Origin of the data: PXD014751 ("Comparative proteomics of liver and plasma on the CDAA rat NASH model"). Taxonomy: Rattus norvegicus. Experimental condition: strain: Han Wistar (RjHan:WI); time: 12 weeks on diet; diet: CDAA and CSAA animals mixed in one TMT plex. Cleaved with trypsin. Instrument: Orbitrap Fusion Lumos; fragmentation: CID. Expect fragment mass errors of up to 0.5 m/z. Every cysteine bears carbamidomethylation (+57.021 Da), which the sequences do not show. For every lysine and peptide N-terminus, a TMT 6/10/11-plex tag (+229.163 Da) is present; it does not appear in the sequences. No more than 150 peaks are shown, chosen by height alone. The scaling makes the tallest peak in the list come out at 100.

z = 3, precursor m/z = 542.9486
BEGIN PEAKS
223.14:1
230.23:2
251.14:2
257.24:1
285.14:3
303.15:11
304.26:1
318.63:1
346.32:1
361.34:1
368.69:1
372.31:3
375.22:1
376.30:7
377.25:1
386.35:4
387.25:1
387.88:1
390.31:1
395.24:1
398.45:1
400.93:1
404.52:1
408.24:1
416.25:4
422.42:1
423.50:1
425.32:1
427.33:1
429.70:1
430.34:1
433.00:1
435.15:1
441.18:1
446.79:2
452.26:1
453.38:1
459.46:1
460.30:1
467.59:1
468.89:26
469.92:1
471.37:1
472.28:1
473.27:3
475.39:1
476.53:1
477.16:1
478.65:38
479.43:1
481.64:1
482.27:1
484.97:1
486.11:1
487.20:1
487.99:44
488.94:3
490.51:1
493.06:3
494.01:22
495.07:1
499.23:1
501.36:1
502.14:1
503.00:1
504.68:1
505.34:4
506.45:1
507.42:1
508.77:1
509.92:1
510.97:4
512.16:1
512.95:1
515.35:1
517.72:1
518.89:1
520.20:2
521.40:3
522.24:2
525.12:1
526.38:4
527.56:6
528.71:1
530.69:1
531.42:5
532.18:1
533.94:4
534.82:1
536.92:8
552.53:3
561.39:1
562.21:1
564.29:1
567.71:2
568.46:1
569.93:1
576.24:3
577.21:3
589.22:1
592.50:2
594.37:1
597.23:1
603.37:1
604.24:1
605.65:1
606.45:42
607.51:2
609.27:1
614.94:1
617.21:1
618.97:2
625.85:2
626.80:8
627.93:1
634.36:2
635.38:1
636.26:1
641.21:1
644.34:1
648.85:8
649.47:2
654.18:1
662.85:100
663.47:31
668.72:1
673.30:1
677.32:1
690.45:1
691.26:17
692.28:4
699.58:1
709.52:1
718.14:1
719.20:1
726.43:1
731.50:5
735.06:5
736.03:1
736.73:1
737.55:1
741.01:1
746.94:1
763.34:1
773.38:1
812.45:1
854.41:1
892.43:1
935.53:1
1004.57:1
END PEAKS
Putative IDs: {"CGEDYKLHF": "near certain"}
Mods: only the fixed ones
Elemental formula: C68[13C]8H113N15[15N]2O20S
Theoretical neutral mass: 1625.8278 Da
Error: -2.3 ppm
Intensity explained: 48%
Bonds covered: 5 of 8
Taxon: Rattus norvegicus
Cleavage: one end was not made by the enzyme
Residues the ladder does not order: C1-E3, Y5-K6
Marked peaks:
- y2-H2O, 285.14
- y2, 303.15
- y3, 416.25
- y5^2, 468.89
- b8^3, 487.99
- y6^2, 526.38
- b3, 576.24
- b6^2, 606.45
- b7^2, 662.85
- b4, 691.26
- b4 13C, 692.28
- b8^2, 731.50